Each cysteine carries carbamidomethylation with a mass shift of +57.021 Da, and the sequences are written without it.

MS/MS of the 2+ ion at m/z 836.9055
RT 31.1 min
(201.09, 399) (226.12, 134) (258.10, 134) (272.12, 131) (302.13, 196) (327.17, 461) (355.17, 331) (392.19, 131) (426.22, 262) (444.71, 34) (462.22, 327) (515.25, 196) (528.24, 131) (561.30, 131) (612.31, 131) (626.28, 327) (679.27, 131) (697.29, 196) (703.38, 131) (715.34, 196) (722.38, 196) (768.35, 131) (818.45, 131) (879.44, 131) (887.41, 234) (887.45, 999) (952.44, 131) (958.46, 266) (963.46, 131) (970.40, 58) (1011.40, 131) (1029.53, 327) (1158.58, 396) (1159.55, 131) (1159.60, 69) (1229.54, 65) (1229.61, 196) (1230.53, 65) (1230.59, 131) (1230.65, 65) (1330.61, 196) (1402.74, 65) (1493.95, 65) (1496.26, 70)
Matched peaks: [(887.45, "y9"), (327.17, "int. AAPS"), (201.09, "b2"), (1158.58, "y12"), (462.22, "y4"), (626.28, "b7-H2O"), (1029.53, "y11"), (302.13, "int. TAE"), (515.25, "b6"), (715.34, "b8"), (1229.61, "y13"), (272.12, "b3"), (561.30, "y5"), (703.38, "y7"), (768.35, "b9-H2O"), (952.44, "b11-H2O")]
Candidate: AEAATAEAAPSAAVEGEK (90%)
Mods: none | Error: +0.8 ppm | Cleavages seen: 10 of 17 | Precursor neutral mass: 1671.796 Da

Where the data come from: This sample is of Oncorhynchus mykiss origin. Conditions of this sample: material: posterior intestinal mucosa; treatment: mock exposure (sterile tryptic soya broth); time: 3 days post exposure; extract: FASP tryptic digest. Digest: trypsin. Acquisition was done on TripleTOF 5600.